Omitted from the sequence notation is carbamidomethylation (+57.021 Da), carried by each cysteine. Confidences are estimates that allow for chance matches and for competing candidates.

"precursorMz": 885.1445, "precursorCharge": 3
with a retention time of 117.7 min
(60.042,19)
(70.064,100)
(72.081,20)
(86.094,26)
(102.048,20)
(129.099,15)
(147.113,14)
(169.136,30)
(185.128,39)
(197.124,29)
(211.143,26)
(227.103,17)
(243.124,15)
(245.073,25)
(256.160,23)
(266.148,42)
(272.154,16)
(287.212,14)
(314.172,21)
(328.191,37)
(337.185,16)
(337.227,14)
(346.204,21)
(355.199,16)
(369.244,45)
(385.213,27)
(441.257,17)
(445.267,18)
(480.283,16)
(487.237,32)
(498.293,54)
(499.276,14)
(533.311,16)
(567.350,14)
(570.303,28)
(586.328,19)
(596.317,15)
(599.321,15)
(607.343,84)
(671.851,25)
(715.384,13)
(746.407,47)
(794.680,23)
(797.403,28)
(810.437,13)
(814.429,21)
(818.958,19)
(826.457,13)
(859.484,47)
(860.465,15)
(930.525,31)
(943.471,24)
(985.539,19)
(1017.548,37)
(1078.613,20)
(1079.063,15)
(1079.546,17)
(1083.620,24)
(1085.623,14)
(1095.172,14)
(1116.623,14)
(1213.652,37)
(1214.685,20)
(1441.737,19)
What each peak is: 70.06 [imm P], 72.08 [imm V], 86.09 [imm L/I], 147.11 [y1+], 185.13 [b2+], 227.10 [int. EP], 256.16 [b3+], 314.17 [int. ALE], 346.20 [y3+], 355.20 [int. PVSA], 369.24 [b4+], 480.28 [b5-H2O+], 498.29 [b5+], 607.34 [y12++], 671.85 [y13++], 746.41 [y7+], 826.46 [y16-H2O++], 859.48 [y8+], 930.53 [y9+], 1017.55 [y10+], 1083.62 [b10+], 1116.62 [y11+]
Putative IDs:
1. ALALEPEFIVLDEPVSALDVSVQAK - 0.99
Modifications: none; Calculated monoisotopic mass: 2652.4262 Da; Intensity explained: 46%; Backbone bonds with an ion: 14 of 24; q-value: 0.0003; Neutral mass: 2652.412 Da; Stretches of unproven order: A1-L2, P6-V10, L11-D12, D19-V22, Q23-A24

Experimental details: The sample was taken from Haloferax mediterranei ATCC 33500. Sample conditions: strain: R-4 (ATCC 33500); material: membrane fraction (detergent micelles); genotype: wild type; treatment: anaerobic with 50 mM nitrate (denitrifying); time: 6 days anaerobic incubation; medium: 20% salt water with 0.5% yeast extract; extract: Triton X-100 solubilised membrane proteins; method: reversed-phase peptide LC, positive ESI QTOF, Auto MS/MS. The peptides come from proteins digested with trypsin. Spectra were acquired by CID fragmentation.